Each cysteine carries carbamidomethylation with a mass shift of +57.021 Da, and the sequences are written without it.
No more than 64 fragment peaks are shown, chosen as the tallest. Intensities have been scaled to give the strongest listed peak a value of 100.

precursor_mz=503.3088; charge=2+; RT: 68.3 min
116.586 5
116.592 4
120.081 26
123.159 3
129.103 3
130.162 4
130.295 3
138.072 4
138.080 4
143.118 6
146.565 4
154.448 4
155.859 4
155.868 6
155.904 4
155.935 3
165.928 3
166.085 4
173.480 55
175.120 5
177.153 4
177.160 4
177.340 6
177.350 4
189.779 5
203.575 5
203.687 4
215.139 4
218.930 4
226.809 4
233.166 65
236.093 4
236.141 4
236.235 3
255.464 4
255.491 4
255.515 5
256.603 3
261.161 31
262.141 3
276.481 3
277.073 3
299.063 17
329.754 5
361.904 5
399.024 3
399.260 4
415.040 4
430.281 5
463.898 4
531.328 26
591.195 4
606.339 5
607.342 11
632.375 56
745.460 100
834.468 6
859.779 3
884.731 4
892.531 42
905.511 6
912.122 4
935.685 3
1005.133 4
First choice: IFLTTAIAR
Certainty: very strong
PTMs: none
Elemental formula: C47H80N12O12
Calculated mass: 1004.6019 Da
Precursor mass error: +1.2 ppm
Cleavages seen: 6 of 8
From protein: DUF697 domain-containing protein (DVU_2282, Q729R7)
Residues: 139-147
Species: Nitratidesulfovibrio vulgaris
Order taken from the database: A6-A8
Peak assignments:
175.120	y1
430.281	y4
531.328	y5
632.375	y6
745.460	y7
892.531	y8
261.161	b2
233.166	a2
215.139	internal LT
120.081	imm. F

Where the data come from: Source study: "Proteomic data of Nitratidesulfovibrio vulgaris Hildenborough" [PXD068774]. The specimen is from Nitratidesulfovibrio vulgaris str. Hildenborough. Experimental condition: strain: Hildenborough DSM 644; material: whole cell pellet; treatment: no sulfamethoxazole; dose: 0 µM; medium: hydrogen, acetate, sulfate; time: day 31, late stationary phase; extract: tryptic digest of crude extract. Digestion: trypsin. Which instrument and fragmentation? Orbitrap Fusion and HCD.